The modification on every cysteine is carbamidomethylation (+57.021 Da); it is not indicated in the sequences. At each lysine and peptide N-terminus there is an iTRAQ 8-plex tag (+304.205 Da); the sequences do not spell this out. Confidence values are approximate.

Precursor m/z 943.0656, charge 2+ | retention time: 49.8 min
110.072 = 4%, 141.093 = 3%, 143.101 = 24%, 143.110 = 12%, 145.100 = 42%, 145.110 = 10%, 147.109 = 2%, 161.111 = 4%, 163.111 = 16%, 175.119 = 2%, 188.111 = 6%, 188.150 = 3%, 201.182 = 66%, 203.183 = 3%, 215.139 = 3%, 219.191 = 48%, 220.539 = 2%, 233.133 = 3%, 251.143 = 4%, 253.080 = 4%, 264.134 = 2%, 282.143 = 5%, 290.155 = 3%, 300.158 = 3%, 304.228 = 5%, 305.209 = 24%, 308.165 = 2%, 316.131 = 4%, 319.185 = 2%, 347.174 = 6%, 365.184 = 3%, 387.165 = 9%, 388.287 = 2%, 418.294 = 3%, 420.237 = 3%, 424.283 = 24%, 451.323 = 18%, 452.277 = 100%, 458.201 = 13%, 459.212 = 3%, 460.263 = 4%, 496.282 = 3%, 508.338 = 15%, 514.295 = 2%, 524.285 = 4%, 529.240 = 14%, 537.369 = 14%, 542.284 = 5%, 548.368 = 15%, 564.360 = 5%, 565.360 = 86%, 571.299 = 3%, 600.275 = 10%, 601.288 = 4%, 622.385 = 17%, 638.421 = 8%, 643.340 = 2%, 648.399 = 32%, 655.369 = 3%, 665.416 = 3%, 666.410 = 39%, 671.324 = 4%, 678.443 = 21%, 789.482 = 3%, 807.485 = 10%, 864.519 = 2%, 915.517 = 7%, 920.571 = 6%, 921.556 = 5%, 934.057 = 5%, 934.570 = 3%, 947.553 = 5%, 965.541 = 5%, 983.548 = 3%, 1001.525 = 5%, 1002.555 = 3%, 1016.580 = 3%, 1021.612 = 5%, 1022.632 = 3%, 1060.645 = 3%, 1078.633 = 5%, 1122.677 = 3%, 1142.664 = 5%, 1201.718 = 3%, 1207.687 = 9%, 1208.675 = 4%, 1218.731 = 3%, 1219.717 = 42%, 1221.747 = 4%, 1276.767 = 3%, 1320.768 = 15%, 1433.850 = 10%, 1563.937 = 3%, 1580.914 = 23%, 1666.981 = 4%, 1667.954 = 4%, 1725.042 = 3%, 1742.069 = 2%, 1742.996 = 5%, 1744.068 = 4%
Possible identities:
  FLTPTTLELGGK - confident, 99%
Modifications: only the fixed ones
Precursor mass error: -0.8 ppm
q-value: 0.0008
Residues whose order the peaks leave open: none
Peak identities: y1 at 451.32, y2 at 508.34, y4 at 678.44, y5 at 807.49, y6 at 920.57, y7 at 1021.61, y8 at 1122.68, y9 at 1219.72, y11 at 1433.85, b1 at 452.28, b2 at 565.36, b3 at 666.41, b5 at 864.52, b7 at 1078.63, b8 at 1207.69, b9 at 1320.77, y5-18 at 789.48, y9-18 at 1201.72, b3-18 at 648.40, b6-18 at 947.55, b7-18 at 1060.65, a1 at 424.28, a2 at 537.37, a3 at 638.42, precursor-18^2+ at 934.06, int LT at 215.14, int PTTLE at 542.28, int PTTLEL at 655.37

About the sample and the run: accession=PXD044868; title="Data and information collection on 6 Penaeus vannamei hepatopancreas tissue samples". The material is from Penaeus vannamei. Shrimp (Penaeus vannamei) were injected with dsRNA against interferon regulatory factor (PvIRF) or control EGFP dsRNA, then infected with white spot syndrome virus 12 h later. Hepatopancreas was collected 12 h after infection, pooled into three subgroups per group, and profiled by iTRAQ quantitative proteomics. Experimental condition: material: hepatopancreas; treatment: white spot syndrome virus infection; time: 12 h post infection. Cleaved with trypsin. The instrument was Q Exactive HF.